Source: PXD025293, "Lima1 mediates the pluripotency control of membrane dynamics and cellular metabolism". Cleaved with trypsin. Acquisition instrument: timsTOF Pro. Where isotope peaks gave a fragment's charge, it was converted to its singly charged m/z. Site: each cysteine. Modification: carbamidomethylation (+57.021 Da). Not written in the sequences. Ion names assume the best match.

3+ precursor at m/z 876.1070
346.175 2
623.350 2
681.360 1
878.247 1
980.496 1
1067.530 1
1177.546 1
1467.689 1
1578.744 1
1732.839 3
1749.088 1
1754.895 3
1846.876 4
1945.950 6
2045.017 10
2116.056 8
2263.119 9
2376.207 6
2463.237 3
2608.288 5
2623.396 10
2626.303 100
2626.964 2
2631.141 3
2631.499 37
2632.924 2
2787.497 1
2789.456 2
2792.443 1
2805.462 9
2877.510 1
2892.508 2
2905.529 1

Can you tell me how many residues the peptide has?
A total of 23 residues.

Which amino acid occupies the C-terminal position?
R = arginine.

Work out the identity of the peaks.
623.350: y5 | 980.496: y8 | 1067.530: y9 | 1732.839: y15 | 1846.876: y16 | 1945.950: y17 | 2045.017: y18 | 2116.056: y19 | 2263.119: y20 | 2376.207: y21 | 2463.237: y22 | 681.360: b6 | 1578.744: y14-NH3 | 346.175: b3-H2O | 2626.303: precursor

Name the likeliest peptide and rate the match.
YSLFAVVNHQGTLESGHYTSFIR
Certainty: confident, 99%
Lower-ranked matches: none found

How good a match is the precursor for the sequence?
Theoretical m/z 876.1065; mass error +0.6 ppm.

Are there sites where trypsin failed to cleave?
No.

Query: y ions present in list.
y5, y8, y9, y15, y16, y17, y18, y19, y20, y21 and y22.

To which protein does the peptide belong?
Ubiquitin carboxyl-terminal hydrolase 27 (Usp27x, Q8CEG8), residues 364 to 386 (not unique: other genes encoding it, 1).